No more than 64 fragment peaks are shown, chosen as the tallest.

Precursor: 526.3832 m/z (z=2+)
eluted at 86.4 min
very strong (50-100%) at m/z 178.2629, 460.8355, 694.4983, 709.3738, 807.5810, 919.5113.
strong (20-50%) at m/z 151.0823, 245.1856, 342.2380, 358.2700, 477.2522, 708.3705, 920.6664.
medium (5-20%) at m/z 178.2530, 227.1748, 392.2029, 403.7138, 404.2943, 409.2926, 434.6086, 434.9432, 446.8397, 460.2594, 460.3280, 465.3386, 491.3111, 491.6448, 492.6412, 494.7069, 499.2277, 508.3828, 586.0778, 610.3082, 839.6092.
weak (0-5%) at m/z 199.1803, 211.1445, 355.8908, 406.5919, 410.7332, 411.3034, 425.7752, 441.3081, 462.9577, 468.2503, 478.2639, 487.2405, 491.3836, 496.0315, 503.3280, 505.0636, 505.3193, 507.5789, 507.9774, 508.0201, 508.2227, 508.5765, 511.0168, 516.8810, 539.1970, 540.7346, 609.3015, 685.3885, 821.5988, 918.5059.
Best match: VLLRVLILL
Posterior probability: 0.98
Modified residues: none
Calculated mass: 1050.7529 Da
Mass error: -1.0 ppm
Explained intensity: 37%
Bond coverage: 4 of 8
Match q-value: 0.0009
Taxon: Homo sapiens
Precursor neutral mass: 1050.752 Da
Fragment matches: y2-H2O (227.1748), y2 (245.1856), y3 (358.2700), b7++ (404.2943), b8++ (460.8355), b6 (694.4983), b7 (807.5810), y7 (839.6092), b8 (920.6664)
Likely also present: VPPEWVPII (2+), giving y3 (342.2380), y4 (441.3081), b5 (609.3015), b6 (708.3705), b8 (918.5059)

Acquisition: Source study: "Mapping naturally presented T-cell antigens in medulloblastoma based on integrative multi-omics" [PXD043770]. Organism(s): Homo sapiens. Conditions of this sample: material: brain tumor tissue; clinical group: medulloblastoma; extract: HLA class I immunoprecipitation (W6/32). There was no protease digestion in this experiment. Fragmentation by CID; spectra measured on Orbitrap Fusion Lumos.